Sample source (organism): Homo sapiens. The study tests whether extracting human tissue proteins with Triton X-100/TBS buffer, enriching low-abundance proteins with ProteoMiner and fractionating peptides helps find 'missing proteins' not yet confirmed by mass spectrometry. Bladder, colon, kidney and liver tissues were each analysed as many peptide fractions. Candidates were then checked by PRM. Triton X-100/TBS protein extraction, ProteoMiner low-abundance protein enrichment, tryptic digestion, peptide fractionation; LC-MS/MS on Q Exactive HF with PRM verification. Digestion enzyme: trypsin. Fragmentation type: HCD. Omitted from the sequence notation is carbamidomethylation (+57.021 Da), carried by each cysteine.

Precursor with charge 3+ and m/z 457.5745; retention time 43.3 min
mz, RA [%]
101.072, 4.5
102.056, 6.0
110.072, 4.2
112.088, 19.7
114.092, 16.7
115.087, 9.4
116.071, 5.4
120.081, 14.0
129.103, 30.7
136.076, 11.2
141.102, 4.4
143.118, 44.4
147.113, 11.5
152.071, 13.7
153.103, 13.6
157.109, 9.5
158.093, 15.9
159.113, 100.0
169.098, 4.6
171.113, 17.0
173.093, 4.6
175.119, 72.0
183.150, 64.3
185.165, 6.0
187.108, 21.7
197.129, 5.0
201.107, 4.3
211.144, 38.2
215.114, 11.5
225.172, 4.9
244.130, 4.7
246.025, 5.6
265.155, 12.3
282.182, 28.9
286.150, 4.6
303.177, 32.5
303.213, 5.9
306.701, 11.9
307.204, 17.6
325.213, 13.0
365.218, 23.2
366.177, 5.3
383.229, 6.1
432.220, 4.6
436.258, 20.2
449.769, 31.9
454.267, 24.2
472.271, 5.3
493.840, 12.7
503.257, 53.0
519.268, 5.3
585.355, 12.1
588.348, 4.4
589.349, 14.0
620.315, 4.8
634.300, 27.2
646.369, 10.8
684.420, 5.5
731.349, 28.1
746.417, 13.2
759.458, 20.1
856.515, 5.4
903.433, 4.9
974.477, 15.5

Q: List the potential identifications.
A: SVPLATAPMAEQR (prob. 0.99)

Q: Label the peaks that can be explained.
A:
101.072,Q immonium
102.056,E immonium
112.088,R-NH3 immonium
157.109,y1-H2O
158.093,y1-NH3
159.113,a2
169.098,b2-H2O
175.119,y1
187.108,b2
244.130,int ATA
282.182,int PLA
286.150,y2-NH3
303.177,y2
366.177,y6²⁺
383.229,int PLAT
432.220,y3
454.267,int PLATA
503.257,y4
634.300,y5
731.349,y6
903.433,y8
974.477,y9